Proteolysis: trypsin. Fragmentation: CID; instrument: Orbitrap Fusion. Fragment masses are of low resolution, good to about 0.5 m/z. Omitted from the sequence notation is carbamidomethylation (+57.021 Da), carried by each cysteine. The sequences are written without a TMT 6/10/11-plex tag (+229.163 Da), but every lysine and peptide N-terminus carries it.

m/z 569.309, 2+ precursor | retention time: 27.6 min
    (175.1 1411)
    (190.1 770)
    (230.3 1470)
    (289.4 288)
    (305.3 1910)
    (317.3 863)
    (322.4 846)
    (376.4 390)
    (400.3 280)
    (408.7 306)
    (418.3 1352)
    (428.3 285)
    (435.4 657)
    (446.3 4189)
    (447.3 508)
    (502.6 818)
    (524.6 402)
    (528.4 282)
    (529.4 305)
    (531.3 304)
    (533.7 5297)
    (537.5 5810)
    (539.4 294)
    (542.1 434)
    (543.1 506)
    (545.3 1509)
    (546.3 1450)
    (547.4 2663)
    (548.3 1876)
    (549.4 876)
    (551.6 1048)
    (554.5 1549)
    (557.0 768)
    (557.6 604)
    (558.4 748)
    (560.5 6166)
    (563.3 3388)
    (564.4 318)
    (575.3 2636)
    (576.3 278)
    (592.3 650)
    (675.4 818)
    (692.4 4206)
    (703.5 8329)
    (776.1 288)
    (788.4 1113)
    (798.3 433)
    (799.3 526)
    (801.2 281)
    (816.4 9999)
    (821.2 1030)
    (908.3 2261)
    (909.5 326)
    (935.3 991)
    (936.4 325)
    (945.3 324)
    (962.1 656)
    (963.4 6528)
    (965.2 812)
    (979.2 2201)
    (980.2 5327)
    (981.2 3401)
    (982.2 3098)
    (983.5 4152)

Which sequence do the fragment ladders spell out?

The precursor at m/z 569.309, charge 2+, has a neutral mass of 1136.603 Da.

Starting from water plus a proton (19.018), the y series reads from the C-terminus:
y1 175.1: +156.1 = R
y2 322.4: +147.3 = F
y3 435.4: +113.0 = L/I
y4 563.3: +127.9 = Q
y5 692.4: +129.1 = E
Step from the last y ion to MH+: 445.2 = a gap (could be D + T, or E + S, after taking off the terminal +229.16, in either order)

b series (read from the N-terminus; start 1.007, a proton):
b1 317.3: +316.3 = S with the terminal +229.16
b2 446.3: +129.0 = E
b3 575.3: +129.0 = E
b5 816.4: +241.1 = a gap (could be L/I + Q, in either order)
b6 963.4: +147.0 = F
Beyond the last b ion, up to the whole peptide (MH+, less water): 156.2 = R

Match: SEEQLFR, calculated mass 1136.603 Da. Note that the steps do not separate L from I.

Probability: 99%
Ion assignments: y1 (175.1) | a1 (289.4) | y2-17 (305.3) | b1 (317.3) | y2 (322.4) | a2 or y3-17 (418.3) | b2-18 (428.3) | y3 (435.4) | b2 (446.3) | b2+i (447.3) | a3 (547.4) | prec-18^2 (560.5) | y4 (563.3) | y4+i (564.4) | b3 (575.3) | b3+i (576.3) | y5-17 or a4 (675.4) | y5 (692.4) | b5 (816.4) | b6 (963.4)